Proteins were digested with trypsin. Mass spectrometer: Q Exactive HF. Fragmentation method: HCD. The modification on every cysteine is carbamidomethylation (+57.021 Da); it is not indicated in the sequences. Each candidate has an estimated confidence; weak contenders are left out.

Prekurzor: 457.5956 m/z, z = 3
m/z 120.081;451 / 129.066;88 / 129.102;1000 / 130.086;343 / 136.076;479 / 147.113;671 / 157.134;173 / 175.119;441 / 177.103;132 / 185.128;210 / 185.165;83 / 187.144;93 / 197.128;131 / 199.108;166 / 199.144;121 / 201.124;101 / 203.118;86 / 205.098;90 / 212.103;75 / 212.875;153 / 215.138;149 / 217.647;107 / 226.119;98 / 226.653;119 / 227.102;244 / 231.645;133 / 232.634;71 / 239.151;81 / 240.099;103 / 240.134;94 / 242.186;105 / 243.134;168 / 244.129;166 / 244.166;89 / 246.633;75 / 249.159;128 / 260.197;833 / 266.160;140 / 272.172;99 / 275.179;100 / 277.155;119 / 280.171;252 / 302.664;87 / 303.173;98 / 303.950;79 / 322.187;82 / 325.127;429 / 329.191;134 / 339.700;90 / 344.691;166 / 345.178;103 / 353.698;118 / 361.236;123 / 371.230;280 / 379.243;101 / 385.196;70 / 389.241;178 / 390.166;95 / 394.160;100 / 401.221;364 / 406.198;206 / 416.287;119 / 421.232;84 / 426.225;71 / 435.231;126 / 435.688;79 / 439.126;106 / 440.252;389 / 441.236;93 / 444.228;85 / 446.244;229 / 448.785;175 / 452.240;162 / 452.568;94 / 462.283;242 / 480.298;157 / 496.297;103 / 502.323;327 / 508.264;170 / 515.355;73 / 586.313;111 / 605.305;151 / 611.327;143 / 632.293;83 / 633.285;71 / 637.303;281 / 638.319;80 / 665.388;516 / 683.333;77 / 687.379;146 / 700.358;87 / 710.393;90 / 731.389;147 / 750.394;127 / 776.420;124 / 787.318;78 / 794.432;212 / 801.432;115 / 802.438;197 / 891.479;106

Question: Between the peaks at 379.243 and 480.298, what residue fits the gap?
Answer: Measured gap 101.055 versus residue mass 101.048: a match to threonine (T).

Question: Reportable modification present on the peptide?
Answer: The answer is no.

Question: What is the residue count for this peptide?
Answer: 11 residues long.

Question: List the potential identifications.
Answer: HKLTPEYLELK
Posterior probability: 0.99

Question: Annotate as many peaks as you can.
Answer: 129.102 (y1-H2O), 130.086 (y1-NH3), 136.076 (imm Y), 147.113 (y1), 231.645 (b4-H2O^2+), 242.186 (y2-H2O), 260.197 (y2), 266.160 (b2), 280.171 (b5-H2O^2+), 344.691 (b6-H2O^2+), 345.178 (b6-NH3^2+), 353.698 (b6^2+), 361.236 (b3-H2O), 371.230 (y3-H2O), 379.243 (b3), 389.241 (y3), 390.166 (internal PEY), 406.198 (internal EYL), 426.225 (b7-H2O^2+), 435.231 (b7^2+), 441.236 (internal LTPE), 446.244 (y7^2+), 462.283 (b4-H2O), 480.298 (b4), 502.323 (y4), 632.293 (internal PEYLE), 665.388 (y5), 776.420 (y6-H2O), 794.432 (y6), 891.479 (y7)

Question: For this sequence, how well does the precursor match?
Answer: The theoretical m/z is 457.5941, which gives an error of +3.2 ppm.

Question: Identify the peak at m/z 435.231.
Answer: m/z 435.231 is b7^2+: the first 7 residues (HKLTPEY), charge 2+.

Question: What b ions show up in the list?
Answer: b2, b3, b4, b6 and b7.

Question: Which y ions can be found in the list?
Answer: y1, y2, y3, y4, y5, y6 and y7.